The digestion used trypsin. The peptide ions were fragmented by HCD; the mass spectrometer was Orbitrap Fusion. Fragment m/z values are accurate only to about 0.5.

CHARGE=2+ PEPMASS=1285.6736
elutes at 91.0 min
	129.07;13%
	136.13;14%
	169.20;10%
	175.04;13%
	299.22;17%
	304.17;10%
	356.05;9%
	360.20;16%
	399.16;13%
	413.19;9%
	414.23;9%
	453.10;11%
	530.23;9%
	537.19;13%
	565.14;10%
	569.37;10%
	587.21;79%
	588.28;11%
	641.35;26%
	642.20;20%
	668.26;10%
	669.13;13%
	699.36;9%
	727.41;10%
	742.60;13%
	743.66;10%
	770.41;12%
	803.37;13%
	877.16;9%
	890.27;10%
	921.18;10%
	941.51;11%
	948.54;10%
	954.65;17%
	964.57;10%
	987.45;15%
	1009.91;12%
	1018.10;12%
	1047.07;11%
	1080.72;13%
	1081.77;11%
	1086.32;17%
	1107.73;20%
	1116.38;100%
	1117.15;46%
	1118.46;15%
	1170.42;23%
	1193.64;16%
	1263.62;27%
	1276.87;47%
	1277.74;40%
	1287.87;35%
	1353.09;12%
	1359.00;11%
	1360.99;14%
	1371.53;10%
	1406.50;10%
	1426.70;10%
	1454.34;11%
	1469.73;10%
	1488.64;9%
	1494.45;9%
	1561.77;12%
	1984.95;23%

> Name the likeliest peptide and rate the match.
1. [-17.0265]-QLDQTTQRFNVGLVAITDVQNAR (near certain, 99%)

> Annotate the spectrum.
175.04 y(1), 360.20 y(3), 569.37 b(5) or y(5)-H2O, 587.21 y(5), 588.28 y(5)+i, 770.41 a(7), 803.37 y(7), 954.65 b(8), 987.45 y(9), 1086.32 y(10), 1116.38 y(20)^2, 1276.87 parent-H2O^2, 1371.53 b(12), 1469.73 y(14), 1984.95 y(18)-NH3